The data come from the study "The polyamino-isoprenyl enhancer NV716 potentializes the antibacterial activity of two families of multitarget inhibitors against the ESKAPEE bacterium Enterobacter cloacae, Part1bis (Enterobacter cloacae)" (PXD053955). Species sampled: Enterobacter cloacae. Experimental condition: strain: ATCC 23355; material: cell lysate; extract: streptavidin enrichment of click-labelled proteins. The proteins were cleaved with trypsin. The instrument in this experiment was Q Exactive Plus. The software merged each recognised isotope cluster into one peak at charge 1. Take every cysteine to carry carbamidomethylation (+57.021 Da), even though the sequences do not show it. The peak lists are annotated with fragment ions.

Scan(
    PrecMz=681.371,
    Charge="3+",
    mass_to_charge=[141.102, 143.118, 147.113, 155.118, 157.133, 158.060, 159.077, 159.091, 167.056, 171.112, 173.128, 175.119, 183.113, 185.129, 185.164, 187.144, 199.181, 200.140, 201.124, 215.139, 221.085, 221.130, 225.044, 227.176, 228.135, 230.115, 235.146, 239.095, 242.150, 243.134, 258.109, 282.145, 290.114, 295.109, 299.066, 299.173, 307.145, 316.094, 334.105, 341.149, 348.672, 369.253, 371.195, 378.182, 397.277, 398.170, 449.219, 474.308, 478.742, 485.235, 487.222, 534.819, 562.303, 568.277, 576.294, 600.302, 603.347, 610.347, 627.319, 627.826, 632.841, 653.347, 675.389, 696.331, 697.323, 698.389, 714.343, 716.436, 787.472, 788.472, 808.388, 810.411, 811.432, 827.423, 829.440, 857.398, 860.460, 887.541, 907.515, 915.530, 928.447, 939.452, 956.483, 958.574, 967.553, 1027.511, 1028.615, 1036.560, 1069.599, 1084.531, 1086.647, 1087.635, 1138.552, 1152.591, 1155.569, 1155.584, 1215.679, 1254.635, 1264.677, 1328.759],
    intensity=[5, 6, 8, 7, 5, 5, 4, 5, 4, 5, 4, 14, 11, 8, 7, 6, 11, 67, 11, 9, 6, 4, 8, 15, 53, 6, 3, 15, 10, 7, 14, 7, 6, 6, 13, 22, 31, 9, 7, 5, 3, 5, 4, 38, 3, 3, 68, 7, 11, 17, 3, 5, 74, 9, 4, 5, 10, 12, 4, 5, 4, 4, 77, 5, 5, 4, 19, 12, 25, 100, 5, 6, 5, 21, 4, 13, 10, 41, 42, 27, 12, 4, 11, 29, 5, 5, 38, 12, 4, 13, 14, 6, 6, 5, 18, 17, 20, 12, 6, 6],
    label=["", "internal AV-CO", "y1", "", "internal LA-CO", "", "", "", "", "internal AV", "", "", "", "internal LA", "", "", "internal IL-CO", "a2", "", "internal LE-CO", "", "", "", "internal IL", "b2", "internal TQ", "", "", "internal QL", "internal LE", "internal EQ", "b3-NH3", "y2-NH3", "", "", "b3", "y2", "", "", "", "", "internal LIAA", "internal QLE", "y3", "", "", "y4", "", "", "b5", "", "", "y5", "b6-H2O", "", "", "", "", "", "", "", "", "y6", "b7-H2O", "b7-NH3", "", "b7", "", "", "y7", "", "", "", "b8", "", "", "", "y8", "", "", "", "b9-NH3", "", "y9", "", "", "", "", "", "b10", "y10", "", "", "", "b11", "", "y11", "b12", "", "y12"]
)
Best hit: NLAGETQLEQAVILIAACK
P(correct): 55%
Alternative assignments: NLAGETQLEQAVILLAACK, 40%
The I/L forms fit the peaks equally well.